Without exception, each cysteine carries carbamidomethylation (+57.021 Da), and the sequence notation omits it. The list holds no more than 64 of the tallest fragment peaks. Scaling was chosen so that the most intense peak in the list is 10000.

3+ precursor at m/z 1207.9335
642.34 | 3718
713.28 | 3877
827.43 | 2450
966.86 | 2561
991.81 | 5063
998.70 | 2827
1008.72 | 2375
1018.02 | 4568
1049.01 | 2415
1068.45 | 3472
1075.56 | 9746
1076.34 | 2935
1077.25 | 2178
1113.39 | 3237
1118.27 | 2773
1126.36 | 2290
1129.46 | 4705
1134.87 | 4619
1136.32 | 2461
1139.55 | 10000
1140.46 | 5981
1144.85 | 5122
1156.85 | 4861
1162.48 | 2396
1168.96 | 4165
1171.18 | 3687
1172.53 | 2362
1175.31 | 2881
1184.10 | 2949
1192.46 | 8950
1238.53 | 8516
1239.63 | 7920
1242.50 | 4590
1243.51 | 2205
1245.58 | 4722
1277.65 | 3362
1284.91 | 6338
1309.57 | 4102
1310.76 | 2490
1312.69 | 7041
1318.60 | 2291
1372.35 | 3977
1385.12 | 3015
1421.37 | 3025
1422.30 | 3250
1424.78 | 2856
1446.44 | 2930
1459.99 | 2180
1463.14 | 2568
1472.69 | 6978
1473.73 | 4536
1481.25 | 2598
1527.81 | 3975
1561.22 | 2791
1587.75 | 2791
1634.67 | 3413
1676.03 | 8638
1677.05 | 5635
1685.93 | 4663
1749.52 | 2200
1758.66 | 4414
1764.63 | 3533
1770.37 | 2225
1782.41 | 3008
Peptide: DLILLVNDTAAVAYDPMENECYLTALAEQIPR [90%]
Modified residues: only the fixed ones
Monoisotopic mass: 3620.7742 Da
Neutral mass: 3620.779 Da
Order taken from the database: D1-L5, V6-N7, D8-A10, P16-L23, T24-L26, E28-I30, P31-R32
What each peak is:
642.34  y5
713.28  y6
1018.02  y17++
1068.45  b10
1075.56  y18++
1139.55  b11
1140.46  b11 M+1
1156.85  y19++
1192.46  y20++
1238.53  b12
1239.63  b12 M+1
1242.50  y21++
1277.65  y22++
1309.57  b13
1310.76  b13 M+1
1312.69  b23++
1421.37  y25++
1472.69  b14
1473.73  b14 M+1
1527.81  y27++
1587.75  b15
1676.03  b30++

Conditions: Proteins were proteolysed with trypsin. Note that fragmentation was by CID. Fragment masses are of low resolution, good to about 0.5 m/z.